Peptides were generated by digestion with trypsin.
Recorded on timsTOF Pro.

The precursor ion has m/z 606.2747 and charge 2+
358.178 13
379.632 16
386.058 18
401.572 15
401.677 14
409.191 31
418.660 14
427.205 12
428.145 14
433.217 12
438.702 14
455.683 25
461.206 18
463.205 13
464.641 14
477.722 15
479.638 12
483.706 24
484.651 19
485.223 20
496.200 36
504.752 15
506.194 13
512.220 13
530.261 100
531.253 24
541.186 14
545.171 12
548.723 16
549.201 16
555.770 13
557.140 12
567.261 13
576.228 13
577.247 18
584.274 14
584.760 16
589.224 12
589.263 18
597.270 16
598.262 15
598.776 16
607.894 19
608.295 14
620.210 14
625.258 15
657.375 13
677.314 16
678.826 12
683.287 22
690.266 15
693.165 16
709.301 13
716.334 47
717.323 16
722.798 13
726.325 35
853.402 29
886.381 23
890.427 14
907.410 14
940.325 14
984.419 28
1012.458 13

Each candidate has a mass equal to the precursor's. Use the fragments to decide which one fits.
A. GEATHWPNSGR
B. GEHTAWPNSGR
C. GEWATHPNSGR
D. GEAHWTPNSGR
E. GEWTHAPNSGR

GEATHWPNSGR, option A. Matched b and y ion counts: 6 for A, 3 for B, 2 for C, 3 for D and 2 for E.

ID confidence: very strong, 99%
Ion assignments: 433.217 y4; 530.261 y5; 716.334 y6; 853.402 y7; 427.205 y7++; 477.722 y8++; 597.270 prec-H2O++